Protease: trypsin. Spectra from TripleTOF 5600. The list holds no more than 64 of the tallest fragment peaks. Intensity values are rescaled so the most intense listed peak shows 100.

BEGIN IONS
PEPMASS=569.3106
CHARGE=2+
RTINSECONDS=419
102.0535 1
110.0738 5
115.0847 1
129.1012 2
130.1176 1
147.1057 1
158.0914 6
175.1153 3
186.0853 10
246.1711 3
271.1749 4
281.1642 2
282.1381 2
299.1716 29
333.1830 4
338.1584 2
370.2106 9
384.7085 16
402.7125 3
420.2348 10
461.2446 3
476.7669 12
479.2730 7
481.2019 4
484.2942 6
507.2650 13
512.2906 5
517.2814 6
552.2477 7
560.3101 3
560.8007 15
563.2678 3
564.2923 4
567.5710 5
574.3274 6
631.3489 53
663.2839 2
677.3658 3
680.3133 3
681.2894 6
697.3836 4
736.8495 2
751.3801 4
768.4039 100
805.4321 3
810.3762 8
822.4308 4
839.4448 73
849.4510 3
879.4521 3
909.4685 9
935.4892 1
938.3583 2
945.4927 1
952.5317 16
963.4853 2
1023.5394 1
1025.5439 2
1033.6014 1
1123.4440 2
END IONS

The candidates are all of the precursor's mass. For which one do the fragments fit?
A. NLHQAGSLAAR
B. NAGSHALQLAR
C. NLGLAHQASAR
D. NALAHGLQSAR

Option D.

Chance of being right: 98%
Explained peaks: 768.4039 = y7 | 839.4448 = y8 | 631.3489 = y6 | 299.1716 = b3 | 384.7085 = y7++ | 952.5317 = y9 | 560.8007 = p-NH3++ | 507.2650 = b5 | 476.7669 = y9++ | 186.0853 = b2 | 420.2348 = y8++ | 370.2106 = b4 | 479.2730 = a5 | 574.3274 = y5 | 158.0914 = a2 | 512.2906 = y10++ | 110.0738 = immonium H | 271.1749 = a3 | 564.2923 = b6 | 751.3801 = y7-NH3 | 822.4308 = y8-NH3 | 333.1830 = y3 | 461.2446 = y4 | 560.3101 = p-H2O++ | 805.4321 = b8 | 677.3658 = b7 | 281.1642 = b3-H2O | 963.4853 = b10 | 935.4892 = y9-NH3 | 945.4927 = b10-H2O